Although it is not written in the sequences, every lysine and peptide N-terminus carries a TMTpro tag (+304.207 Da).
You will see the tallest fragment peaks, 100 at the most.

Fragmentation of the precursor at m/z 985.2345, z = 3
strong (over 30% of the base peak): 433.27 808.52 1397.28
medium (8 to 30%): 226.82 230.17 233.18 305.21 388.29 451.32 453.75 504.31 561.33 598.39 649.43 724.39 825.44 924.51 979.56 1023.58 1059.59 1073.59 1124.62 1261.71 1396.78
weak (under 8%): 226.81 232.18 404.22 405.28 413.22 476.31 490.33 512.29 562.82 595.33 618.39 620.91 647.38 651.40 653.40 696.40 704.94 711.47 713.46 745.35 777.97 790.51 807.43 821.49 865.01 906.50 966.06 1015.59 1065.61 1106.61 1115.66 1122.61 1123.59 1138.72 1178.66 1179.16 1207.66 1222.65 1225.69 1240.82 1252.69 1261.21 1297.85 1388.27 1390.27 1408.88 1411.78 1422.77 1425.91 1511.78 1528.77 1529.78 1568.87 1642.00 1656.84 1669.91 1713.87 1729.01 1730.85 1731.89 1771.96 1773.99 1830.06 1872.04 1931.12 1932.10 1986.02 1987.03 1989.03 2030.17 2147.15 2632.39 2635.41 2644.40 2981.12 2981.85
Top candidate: QAGYTVVTTSSEQGKPLFK (almost certain)
Mods: only the fixed ones | Molecular formula: C115[13C]21H220N26[15N]6O39 | Mass error: +2.5 ppm | Share of listed intensity explained: 70% | Backbone bonds with an ion: 18 of 18 | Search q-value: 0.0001
Peaks accounted for: 305.21 whole tag | 405.28 a(1) | 433.27 b(1) | 451.32 y(1) | 476.31 a(2) | 490.33 internal GK | 504.31 b(2) | 561.33 b(3) | 598.39 y(2) | 618.39 internal QGK | 620.91 y(5)^2 | 649.43 y(6)^2 | 696.40 a(4) | 704.94 y(7)-NH3^2 | 711.47 y(3) | 713.46 y(7)^2 | 724.39 b(4) | 777.97 y(8)^2 | 790.51 y(4)-H2O | 807.43 b(5)-H2O | 808.52 y(4) | 821.49 y(9)^2 | 825.44 b(5) | 865.01 y(10)^2 | 906.50 b(6)-H2O | 924.51 b(6) | 966.06 y(12)^2 | 979.56 p-NH3^3 | 1015.59 y(13)^2 | 1023.58 b(7) | 1073.59 b(15)^2 | 1106.61 b(8)-H2O | 1115.66 y(15)^2 | 1124.62 b(8) | 1178.66 b(17)^2 | 1179.16 b(17)^2 M+1 | 1207.66 b(9)-H2O | 1225.69 b(9) | 1240.82 y(5) | 1252.69 y(18)-NH3^2 | 1261.21 y(18)^2 | 1261.71 y(18)^2 M+1 | 1297.85 y(6) | 1408.88 y(7)-NH3 | 1425.91 y(7) | 1528.77 b(12) | 1529.78 b(12) M+1 | 1642.00 y(9) | 1656.84 b(13) | 1713.87 b(14) | 1729.01 y(10) | 1830.06 y(11) | 1931.12 y(12) | 2030.17 y(13)

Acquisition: Peptides were generated by digestion with trypsin. Instrument: Orbitrap Fusion Lumos.